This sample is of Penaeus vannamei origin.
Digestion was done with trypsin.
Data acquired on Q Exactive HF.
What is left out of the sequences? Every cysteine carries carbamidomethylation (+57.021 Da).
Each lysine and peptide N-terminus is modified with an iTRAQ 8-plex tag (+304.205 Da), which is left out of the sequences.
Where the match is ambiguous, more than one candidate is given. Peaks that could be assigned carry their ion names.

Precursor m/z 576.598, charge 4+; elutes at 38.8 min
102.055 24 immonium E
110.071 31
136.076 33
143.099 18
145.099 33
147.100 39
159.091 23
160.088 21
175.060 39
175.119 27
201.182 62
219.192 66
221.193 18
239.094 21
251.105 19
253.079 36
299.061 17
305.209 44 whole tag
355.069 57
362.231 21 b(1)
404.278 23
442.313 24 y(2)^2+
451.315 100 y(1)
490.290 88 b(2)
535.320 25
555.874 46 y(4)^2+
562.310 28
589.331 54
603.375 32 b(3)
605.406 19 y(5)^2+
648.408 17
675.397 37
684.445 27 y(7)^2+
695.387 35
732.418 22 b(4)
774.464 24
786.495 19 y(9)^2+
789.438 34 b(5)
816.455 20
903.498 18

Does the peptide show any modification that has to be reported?
No reportable modification.

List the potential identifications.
{"GQLEGFSAVNLKK": "99%"}

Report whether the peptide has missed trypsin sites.
The missed-cleavage count is 1, with no cut after K12.

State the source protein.
Beta-thymosin 3 (C7M84_021315, A0A423U8V3), residues 385 to 397.